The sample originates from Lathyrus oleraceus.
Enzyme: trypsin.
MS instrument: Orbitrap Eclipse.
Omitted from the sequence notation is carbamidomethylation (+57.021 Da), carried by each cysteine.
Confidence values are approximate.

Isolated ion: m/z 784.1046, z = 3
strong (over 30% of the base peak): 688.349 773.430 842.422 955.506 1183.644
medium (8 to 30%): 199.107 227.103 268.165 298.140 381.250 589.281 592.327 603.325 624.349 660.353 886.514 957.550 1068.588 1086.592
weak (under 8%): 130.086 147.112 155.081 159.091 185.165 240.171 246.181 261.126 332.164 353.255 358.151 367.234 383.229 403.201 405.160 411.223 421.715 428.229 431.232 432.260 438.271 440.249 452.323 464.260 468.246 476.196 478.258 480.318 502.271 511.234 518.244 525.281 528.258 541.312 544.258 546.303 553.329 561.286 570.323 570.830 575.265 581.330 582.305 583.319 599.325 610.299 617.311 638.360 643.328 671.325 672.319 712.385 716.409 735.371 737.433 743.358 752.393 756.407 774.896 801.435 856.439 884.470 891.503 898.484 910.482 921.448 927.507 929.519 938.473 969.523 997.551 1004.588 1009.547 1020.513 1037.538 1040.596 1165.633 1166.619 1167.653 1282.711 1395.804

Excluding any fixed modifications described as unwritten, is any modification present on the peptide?
Yes, as follows: oxidation on M3.

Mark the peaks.
y(1)+ +K 147.112, y(2)+ +V 246.181, y(3)+ +W 432.260, y(4)+ +N 546.303, y(5)+ +G 603.325, y(6)+ +L 716.409, y(7)+ +G 773.430, y(8)+ +L 886.514, y(9)+ +A 957.550, y(10)+ +E 1086.592, y(11)+ +P 1183.644, y(11)++ 592.327, y(12)+ +V 1282.711, y(13)+ +L 1395.804, b(3)+ +WAM(ox) 405.160, b(4)+ +L 518.244, b(5)+ +A 589.281, b(6)+ +V 688.349, b(8)+ +PG 842.422, b(9)+ +I 955.506, b(10)+ +L 1068.588, b(11)+ +V 1167.653, y(1)-NH3+ 130.086, y(7)-NH3+ 756.407, y(11)-H2O+ 1165.633, y(11)-NH3+ 1166.619, y(11)-H2O++ 583.319, b(5)-CH4SO+ 525.281, b(6)-CH4SO+ 624.349, b(9)-CH4SO+ 891.503, b(10)-CH4SO+ 1004.588, a(5)+ 561.286, a(6)+ 660.353, a(9)+ 927.507, a(10)+ 1040.596, int PG 155.081, int PE-CO 199.107, int PE 227.103, int M(ox)L 261.126, int AVP 268.165, int PEA 298.140, int AM(ox)L 332.164, int GNW 358.151, int VPGI 367.234, int LAVP 381.250, int AM(ox)LA 403.201, int PEAL 411.223, int M(ox)LAV 431.232, int PEALG 468.246, int PGILV 480.318, int PEALGL 581.330, immonium W 159.091

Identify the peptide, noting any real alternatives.
WAM(ox)LAVPGILVPEALGLGNWVK
Conf.: confident

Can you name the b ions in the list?
b3, b4, b5, b6, b8, b9, b10 and b11.

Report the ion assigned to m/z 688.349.
The m/z 688.349 peak is b(6)+, meaning the first 6 residues (WAMLAV), charge 1+.

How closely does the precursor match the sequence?
The calculated m/z comes out at 784.1046, for an error of 0.0 ppm.